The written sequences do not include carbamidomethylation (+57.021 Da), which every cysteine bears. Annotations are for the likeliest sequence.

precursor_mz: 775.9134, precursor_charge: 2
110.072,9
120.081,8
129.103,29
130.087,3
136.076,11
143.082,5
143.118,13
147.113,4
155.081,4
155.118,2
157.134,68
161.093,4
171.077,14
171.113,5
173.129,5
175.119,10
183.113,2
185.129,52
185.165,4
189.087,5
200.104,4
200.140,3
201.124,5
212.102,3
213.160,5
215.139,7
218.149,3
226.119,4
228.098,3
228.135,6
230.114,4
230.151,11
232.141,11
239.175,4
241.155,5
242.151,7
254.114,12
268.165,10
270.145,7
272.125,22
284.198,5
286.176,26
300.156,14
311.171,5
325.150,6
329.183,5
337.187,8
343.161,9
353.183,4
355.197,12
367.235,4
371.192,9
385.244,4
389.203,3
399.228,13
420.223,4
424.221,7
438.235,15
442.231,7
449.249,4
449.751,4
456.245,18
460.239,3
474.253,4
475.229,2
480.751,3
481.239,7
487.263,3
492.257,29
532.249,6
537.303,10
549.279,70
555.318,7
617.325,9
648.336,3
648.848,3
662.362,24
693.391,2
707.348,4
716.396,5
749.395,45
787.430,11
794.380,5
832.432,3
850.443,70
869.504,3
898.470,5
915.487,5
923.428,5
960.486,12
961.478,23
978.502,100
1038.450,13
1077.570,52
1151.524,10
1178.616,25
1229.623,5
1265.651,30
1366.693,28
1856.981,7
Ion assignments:
175.119 y1 +R
232.141 y2 +G
492.257 y4 +PY
549.279 y5 +G
662.362 y6 +L
749.395 y7 +S
850.443 y8 +T
978.502 y9 +Q
1077.570 y10 +V
1178.616 y11 +T
1265.651 y12 +S
1366.693 y13 +T
185.129 b2 +AI
286.176 b3 +T
474.253 b5 +ST
475.229 y4-NH3
532.249 y5-NH3
832.432 y8-H2O
960.486 y9-H2O
961.478 y9-NH3
480.751 y9-H2O 2+
481.239 y9-NH3 2+
268.165 b3-H2O
355.197 b4-H2O
456.245 b5-H2O
555.318 b6-H2O
157.134 a2
143.118 internal LG-CO
155.081 internal GP
161.093 internal TS-CO
171.077 internal TS-H2O
171.113 internal LG
173.129 internal TV-CO
183.113 internal TV-H2O
189.087 internal TS
200.140 internal VQ-CO
201.124 internal TV
212.102 internal QT-H2O
215.139 internal IT
228.135 internal VQ
230.114 internal QT
311.171 internal TVQ-H2O
329.183 internal TVQ
389.203 internal TSTV
136.076 immonium Y
Best candidate: AITSTVQTSLGPYGR, 0.99
Modifications: none; Precursor mass error: +1.4 ppm; Bonds covered: 12 of 14; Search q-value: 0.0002; Neutral mass: 1549.812 Da; Stretches of unproven order: A1-I2, P12-Y13

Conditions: The biological source of the sample is Verticillium dahliae JR2. Mycelium grown 5 days in potato dextrose medium; protein extraction, GFP-Trap agarose pull-down, chloroform-methanol extraction, trypsin digest with RapiGest, StageTip cleanup; nanoLC-MS/MS on Q Exactive HF (HCD), MaxQuant/Perseus label-free analysis. Experimental condition: strain: JR2; material: mycelium; medium: potato dextrose medium; time: 5 days growth; extract: GFP-Trap pull-down eluate. Protease: trypsin. The data come from Q Exactive HF. Note that fragments of known charge are reported as if singly charged.